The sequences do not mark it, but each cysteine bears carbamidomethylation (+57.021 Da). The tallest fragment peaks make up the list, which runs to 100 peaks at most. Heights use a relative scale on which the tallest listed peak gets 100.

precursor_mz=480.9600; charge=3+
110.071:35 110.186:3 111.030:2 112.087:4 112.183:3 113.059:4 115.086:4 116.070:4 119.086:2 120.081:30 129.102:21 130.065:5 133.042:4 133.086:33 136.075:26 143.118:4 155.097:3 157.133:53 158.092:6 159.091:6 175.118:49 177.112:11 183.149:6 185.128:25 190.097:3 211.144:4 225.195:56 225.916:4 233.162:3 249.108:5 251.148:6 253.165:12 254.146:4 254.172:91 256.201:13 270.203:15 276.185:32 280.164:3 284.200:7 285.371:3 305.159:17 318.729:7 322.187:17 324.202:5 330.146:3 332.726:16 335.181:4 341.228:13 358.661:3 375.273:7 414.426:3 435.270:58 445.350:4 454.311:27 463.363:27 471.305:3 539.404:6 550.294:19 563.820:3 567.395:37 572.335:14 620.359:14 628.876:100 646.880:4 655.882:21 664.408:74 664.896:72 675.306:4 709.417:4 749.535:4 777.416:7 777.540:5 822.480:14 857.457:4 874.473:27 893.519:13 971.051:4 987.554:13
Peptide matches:
1. LAIRIPLNDLFR	99%
PTMs: none
Calculated monoisotopic mass: 1439.8613 Da
Precursor mass error: -2.1 ppm
Share of listed intensity explained: 47%
Bond coverage: 10 of 11
Protein: Lysosome-associated membrane glycoprotein 2 (LAMP2, P13473)
Protein positions: 141-152
Taxon: Homo sapiens
Precursor neutral mass: 1439.858 Da
Stretches of unproven order: L1-A2
Fragment assignments: immonium R-NH3 at 112.087, immonium F at 120.081, a2 at 157.133, y1-NH3 at 158.092, y1 at 175.118, int. IP-CO at 183.149, b2 at 185.128, int. IP at 211.144, b5 2+ at 284.200, y2-NH3 at 305.159, y2 at 322.187, b6 2+ at 332.726, int. AIR at 341.228, y3 at 435.270, b4 at 454.311, a5 at 539.404, y4 at 550.294, y9-NH3 2+ at 563.820, b5 at 567.395, y9 2+ at 572.335, y10-NH3 2+ at 620.359, y10 2+ at 628.876, y11-NH3 2+ at 655.882, a7 at 749.535, y6 at 777.416, b7 at 777.540, y7-NH3 at 857.457, y7 at 874.473, y8 at 987.554

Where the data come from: Biological source: Homo sapiens. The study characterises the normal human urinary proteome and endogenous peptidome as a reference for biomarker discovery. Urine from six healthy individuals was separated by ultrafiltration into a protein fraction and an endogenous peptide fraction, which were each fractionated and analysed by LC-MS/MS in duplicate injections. Sample details: material: urine; clinical group: healthy; extract: protein fraction (ultrafiltration retentate, digested); fraction: fraction 7-9; method: LC-MS/MS, Q Exactive. Fragmented using HCD.